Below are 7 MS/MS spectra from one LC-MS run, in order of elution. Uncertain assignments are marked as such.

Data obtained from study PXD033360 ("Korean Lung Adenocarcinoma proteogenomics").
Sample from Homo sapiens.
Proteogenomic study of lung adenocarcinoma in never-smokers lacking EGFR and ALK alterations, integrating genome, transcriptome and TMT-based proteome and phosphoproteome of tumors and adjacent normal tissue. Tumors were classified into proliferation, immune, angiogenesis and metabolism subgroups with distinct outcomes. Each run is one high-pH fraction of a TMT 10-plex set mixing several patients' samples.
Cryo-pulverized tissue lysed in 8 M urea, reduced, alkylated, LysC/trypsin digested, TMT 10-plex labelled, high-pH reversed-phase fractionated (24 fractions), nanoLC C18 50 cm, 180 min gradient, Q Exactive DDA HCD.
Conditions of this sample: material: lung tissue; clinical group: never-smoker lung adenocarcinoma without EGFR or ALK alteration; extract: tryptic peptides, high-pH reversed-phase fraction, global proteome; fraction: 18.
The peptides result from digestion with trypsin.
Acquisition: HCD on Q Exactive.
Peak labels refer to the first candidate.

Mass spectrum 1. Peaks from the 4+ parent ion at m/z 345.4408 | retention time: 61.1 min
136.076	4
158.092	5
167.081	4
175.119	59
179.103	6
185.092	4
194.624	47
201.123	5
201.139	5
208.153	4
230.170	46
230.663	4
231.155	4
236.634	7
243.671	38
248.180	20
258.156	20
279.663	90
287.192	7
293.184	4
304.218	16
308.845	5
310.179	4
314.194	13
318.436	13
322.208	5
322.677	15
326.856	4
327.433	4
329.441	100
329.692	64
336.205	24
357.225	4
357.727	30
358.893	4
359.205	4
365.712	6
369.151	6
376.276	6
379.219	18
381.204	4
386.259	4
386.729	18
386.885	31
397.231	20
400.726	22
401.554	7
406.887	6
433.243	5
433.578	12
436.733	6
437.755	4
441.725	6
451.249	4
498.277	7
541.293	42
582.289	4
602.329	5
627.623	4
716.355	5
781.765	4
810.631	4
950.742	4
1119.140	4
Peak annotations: 158.092 [y1-NH3] | 175.119 [y1] | 230.170 [cleaved tag] | 279.663 [b3++] | 287.192 [b1] | 314.194 [y2-NH3] | 329.441 [precursor-CH4SO++++] | 329.692 [precursor-CH4SO++++ 13C] | 336.205 [b4++] | 400.726 [b5++] | 451.249 [b6++] | 541.293 [b3-NH3]
Leading candidate: [+229.1629]-GRDLETM[+15.9949]RR, moderate

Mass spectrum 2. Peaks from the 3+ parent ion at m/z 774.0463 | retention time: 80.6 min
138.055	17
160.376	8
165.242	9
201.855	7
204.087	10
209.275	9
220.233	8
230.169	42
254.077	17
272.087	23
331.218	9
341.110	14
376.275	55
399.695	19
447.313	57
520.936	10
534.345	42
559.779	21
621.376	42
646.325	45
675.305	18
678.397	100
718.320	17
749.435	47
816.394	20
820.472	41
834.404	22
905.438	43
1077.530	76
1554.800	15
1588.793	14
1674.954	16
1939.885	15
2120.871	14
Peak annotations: none made
Leading candidate: unassigned

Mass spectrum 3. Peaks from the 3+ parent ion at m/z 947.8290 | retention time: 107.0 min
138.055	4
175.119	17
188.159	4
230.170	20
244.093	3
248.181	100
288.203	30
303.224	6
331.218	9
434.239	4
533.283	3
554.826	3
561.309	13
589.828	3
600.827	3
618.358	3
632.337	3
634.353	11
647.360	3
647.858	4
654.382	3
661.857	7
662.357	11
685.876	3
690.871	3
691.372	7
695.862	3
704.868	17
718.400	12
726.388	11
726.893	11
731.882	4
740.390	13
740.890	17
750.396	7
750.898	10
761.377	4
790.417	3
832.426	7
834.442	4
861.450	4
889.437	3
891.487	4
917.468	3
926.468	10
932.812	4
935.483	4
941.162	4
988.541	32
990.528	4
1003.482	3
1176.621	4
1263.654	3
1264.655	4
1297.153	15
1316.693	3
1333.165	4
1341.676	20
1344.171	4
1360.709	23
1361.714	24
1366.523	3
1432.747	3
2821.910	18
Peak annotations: none made
Leading candidate: no peptide assigned

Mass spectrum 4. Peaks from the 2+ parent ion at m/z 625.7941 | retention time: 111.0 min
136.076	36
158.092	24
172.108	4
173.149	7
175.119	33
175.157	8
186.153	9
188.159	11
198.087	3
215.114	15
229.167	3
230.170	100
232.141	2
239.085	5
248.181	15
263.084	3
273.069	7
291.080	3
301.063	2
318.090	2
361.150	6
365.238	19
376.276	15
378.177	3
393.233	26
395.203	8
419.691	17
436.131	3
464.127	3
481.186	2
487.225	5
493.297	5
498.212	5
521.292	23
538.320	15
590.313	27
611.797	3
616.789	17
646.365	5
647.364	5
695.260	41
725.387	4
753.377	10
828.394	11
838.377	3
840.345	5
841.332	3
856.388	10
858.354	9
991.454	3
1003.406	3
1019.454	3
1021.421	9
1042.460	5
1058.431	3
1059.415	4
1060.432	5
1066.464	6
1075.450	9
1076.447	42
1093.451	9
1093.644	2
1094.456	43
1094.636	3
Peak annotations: none made
Leading candidate: unknown

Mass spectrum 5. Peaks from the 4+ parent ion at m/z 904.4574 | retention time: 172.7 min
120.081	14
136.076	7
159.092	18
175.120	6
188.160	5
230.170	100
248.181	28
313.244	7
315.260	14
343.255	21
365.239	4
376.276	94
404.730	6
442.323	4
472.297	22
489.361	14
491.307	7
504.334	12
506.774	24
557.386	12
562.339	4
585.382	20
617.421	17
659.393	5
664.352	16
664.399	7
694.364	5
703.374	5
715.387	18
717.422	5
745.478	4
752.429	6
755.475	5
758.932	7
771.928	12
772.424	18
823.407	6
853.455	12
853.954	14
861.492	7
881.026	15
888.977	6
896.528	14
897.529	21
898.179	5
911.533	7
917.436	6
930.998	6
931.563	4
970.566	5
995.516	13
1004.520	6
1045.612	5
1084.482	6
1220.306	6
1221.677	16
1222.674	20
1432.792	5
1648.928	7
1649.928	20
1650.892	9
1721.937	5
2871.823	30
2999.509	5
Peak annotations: none made
Leading candidate: no reliable match

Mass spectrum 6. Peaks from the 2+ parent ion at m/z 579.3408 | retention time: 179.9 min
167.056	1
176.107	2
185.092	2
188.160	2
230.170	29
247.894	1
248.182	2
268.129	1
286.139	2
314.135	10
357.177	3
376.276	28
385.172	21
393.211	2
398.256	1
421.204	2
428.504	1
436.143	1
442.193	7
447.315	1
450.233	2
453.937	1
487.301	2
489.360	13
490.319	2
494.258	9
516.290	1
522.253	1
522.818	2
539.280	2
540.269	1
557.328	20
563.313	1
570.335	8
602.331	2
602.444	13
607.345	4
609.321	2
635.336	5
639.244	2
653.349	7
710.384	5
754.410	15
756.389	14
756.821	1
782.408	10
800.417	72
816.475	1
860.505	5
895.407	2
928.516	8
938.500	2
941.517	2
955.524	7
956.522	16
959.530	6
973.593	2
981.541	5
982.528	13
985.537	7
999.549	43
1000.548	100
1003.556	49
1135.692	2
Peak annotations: 185.092 [b2] | 230.170 [cleaved tag] | 376.276 [y1] | 447.315 [y2] | 487.301 [y7++] | 522.818 [y8++] | 570.335 [precursor-H2O++] | 754.410 [a8] | 782.408 [b8] | 860.505 [y6] | 973.593 [y7]
Leading candidate: [+42.0106]-AAIQDGLAK[+229.1629], weak

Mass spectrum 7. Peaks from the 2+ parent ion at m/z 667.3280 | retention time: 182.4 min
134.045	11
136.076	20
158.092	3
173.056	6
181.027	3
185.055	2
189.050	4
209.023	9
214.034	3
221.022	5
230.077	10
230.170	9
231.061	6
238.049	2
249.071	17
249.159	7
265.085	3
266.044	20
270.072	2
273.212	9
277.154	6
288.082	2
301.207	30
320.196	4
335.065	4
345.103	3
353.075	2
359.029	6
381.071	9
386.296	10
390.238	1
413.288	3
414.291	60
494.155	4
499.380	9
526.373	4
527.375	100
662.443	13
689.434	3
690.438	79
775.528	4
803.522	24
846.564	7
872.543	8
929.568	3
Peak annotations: none made
Leading candidate: no confident match